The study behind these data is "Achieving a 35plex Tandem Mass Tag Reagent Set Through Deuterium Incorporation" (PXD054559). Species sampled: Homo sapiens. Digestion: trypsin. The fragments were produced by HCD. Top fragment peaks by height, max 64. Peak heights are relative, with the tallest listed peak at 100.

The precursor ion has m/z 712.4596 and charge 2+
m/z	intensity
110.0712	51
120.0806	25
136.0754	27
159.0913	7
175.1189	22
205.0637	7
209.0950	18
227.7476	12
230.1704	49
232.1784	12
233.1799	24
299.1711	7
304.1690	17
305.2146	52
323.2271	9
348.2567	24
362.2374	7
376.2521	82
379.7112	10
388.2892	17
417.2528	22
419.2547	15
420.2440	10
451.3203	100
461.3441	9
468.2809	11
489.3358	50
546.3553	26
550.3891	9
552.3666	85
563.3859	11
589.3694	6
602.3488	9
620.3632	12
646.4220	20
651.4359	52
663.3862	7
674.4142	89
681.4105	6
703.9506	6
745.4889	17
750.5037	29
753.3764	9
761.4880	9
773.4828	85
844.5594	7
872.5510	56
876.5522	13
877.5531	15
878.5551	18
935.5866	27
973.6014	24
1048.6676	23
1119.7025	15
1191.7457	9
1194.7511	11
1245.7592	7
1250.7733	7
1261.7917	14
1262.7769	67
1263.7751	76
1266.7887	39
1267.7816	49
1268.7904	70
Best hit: (tmtpro)-ALGQVVTK(tmtpro) - 99%
Formula: C52[13C]14H116N12[15N]4O17; Calculated mass: 1422.9055 Da; Explained intensity: 51%; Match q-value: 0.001; Protein: Leucine-rich repeat and WD repeat-containing protein 1 (LRWD1, Q9UFC0); Cleavage: one end was not made by the enzyme; Residues whose order the peaks leave open: none
Peak labels: 451.3203 (y1), 552.3666 (y2), 651.4359 (y3), 750.5037 (y4), 878.5551 (y5), 935.5866 (y6), 1048.6676 (y7), 376.2521 (b1), 489.3358 (b2), 546.3553 (b3), 674.4142 (b4), 773.4828 (b5), 872.5510 (b6), 973.6014 (b7), 348.2567 (a1), 461.3441 (a2), 646.4220 (a4), 745.4889 (a5), 844.5594 (a6), 703.9506 (precursor-NH3 2+), 299.1711 (internal LGQ), 305.2146 (cleaved tag)